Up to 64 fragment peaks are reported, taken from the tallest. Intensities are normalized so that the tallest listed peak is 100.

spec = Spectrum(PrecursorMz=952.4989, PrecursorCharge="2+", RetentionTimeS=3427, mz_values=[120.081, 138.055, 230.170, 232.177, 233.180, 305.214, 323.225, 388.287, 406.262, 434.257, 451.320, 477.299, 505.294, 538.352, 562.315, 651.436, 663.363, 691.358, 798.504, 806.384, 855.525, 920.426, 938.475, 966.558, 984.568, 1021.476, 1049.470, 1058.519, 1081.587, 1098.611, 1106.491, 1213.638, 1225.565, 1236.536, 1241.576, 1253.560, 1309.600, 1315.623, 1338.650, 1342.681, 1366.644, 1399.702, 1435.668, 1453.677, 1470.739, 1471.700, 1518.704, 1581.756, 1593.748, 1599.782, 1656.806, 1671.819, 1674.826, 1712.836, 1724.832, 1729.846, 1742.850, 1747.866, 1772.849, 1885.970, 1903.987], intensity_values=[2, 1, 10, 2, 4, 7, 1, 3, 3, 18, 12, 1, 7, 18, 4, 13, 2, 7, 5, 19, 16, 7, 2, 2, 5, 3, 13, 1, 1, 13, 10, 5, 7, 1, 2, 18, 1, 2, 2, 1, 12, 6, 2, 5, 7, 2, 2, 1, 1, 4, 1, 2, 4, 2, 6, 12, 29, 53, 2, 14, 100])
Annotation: 451.320: y1 | 538.352: y2 | 651.436: y3 | 798.504: y4 | 855.525: y5 | 984.568: y6 | 1098.611: y7 | 1213.638: y8 | 1342.681: y9 | 1399.702: y10 | 1470.739: y11 | 434.257: b1 | 505.294: b2 | 562.315: b3 | 691.358: b4 | 806.384: b5 | 920.426: b6 | 1049.470: b7 | 1106.491: b8 | 1253.560: b9 | 1366.644: b10 | 1453.677: b11 | 966.558: y6-H2O | 1081.587: y7-NH3 | 1236.536: b9-NH3 | 1435.668: b11-H2O | 406.262: a1 | 477.299: a2 | 663.363: a4 | 1021.476: a7 | 1225.565: a9 | 1338.650: a10 | 1903.987: prec | 120.081: imm F | 305.214: whole tag
Candidates, best first:
  (+304.21)-EAGEDNEGFLSK(+304.21) (firm, 99%)
Mods: a TMTpro tag on the N-terminus and a TMTpro tag on K12; Formula: C70[13C]14H132N16[15N]4O29; Calculated mass: 1902.9820 Da; Mass error: +0.6 ppm; Explained intensity: 69%; Precursor neutral mass: 1902.983 Da

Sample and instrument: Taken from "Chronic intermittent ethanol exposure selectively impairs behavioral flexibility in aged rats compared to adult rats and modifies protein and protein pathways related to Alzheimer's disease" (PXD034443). The biological material was derived from Rattus norvegicus. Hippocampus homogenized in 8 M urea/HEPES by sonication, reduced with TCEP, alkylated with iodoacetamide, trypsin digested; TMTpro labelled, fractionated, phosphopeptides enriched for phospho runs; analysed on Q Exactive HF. The sample: material: hippocampus; time: young adult (8 weeks old at start); tmt mix: ethanol gavage and water gavage rats; fraction: 14. The protease here was trypsin. Note that the instrument was Q Exactive HF.